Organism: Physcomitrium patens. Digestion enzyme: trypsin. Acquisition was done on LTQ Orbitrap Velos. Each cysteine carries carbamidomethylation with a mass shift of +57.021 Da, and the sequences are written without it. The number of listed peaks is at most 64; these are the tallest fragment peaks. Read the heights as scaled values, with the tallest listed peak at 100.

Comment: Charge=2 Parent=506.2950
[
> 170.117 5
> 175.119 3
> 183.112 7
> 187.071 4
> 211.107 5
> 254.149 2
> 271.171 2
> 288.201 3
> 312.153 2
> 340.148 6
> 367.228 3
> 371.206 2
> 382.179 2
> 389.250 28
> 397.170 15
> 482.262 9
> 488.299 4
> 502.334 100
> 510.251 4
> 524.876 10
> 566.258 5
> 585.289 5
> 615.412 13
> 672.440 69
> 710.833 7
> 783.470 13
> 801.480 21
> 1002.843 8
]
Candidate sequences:
#1 [-17.0265]-QVEGIITLR, confident, 99%
PTMs: cyclisation to pyroglutamate on the N-terminus
Calculated monoisotopic mass: 1010.5760 Da
Mass error: -0.6 ppm
Intensity explained: 85%
Precursor neutral mass: 1010.575 Da
Order not fixed by the main ion series: Q1-V2
Fragment annotation:
175.12: y1
183.11: a2
187.07: int(EG)
211.11: b2
288.20: y2
312.15: a3
340.15: b3
389.25: y3
397.17: b4
482.26: a5
502.33: y4
510.25: b5
615.41: y5
672.44: y6
783.47: y7-H2O
801.48: y7